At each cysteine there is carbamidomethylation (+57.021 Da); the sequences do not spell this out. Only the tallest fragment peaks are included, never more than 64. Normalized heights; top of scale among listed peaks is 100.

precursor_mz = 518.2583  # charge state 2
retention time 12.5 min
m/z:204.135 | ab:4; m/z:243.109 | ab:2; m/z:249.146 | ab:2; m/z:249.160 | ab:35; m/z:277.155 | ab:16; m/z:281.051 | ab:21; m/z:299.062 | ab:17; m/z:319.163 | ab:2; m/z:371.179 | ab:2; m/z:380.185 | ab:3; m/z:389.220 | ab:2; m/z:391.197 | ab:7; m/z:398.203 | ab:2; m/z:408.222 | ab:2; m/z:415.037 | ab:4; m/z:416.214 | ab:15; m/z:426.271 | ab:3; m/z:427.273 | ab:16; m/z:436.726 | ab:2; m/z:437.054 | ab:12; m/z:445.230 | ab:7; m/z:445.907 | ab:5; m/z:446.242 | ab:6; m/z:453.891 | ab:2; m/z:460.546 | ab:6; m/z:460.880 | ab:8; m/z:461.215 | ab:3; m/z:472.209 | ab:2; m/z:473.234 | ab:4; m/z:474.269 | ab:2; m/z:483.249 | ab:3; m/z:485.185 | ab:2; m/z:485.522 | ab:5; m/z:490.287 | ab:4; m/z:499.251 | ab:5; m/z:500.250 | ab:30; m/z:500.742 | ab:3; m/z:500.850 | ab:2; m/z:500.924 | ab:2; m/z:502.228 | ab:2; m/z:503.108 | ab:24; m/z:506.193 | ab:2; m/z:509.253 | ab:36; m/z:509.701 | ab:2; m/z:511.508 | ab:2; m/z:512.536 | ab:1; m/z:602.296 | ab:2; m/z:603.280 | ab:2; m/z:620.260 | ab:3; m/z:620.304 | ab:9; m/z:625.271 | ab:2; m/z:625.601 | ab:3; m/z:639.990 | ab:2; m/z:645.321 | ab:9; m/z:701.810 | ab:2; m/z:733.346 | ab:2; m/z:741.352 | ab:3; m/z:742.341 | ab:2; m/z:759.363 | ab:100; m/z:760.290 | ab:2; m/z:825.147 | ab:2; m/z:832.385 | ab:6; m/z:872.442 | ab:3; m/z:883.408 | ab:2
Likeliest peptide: YINQTPDGK
Confidence: very strong
PTMs: none
Mass error: -1.2 ppm
Share of listed intensity explained: 54%
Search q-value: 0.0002
From protein: Uncharacterized protein SAV1921 (SAV1921, Q99SW6)
Organism: Staphylococcus aureus
Stretches of unproven order: Q4-T5, G8-K9
Ion assignments: y2 204.135, NQ internal 243.109, a2 249.160, b2 277.155, y3 319.163, y7-H2O 2+ 371.179, y7 2+ 380.185, b3 391.197, y4-H2O 398.203, y4 416.214, y8 2+ 436.726, y5-H2O 499.251, b4-NH3 502.228, p-H2O 2+ 509.253, b5-H2O 602.296, b5-NH3 603.280, b5 620.304, y6 645.321, y7-H2O 741.352, y7-NH3 742.341, y7 759.363, b7 832.385, y8 872.442

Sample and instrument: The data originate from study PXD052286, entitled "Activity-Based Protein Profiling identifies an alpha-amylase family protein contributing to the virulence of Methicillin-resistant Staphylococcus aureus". organism=Staphylococcus aureus. The sample: strain: USA300 JE2; material: cells; medium: tryptic soy agar with 100 mM MgCl2; time: 24 h growth; extract: streptavidin enrichment of probe-labelled proteins. The enzyme used for digestion was trypsin. The peptide ions were fragmented by CID; the mass spectrometer was LTQ Orbitrap.